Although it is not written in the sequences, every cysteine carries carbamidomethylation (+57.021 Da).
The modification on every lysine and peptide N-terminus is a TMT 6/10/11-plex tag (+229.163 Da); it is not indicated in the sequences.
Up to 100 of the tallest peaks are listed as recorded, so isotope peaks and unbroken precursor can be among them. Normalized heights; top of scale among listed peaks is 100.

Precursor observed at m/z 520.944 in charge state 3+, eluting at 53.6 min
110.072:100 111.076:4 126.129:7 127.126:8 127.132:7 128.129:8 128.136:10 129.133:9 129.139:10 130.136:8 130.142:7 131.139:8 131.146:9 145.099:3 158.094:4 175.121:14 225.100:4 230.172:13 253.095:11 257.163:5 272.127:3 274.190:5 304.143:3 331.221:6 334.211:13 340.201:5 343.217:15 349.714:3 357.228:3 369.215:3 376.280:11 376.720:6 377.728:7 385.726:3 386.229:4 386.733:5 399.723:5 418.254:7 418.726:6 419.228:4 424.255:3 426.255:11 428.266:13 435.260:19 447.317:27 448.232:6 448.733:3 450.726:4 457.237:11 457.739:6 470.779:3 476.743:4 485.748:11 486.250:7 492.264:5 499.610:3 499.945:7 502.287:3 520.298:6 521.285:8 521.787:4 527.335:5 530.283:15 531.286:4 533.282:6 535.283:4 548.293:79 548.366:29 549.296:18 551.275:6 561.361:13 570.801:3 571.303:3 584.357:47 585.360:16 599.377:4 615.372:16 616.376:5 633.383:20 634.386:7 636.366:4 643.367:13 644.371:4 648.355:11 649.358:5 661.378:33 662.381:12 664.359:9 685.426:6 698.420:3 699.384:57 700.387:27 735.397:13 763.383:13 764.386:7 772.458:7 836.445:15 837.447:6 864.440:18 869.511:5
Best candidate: not identified

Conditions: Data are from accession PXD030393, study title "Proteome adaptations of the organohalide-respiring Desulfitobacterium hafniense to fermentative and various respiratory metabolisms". Organism of origin: Desulfitobacterium hafniense DCB-2. Experimental condition: strain: DCB-2; material: cells; extract: OFF-Gel peptide fraction; fraction: 09. The digestion used trypsin. Spectra from Orbitrap Fusion Lumos, fragmentation method HCD.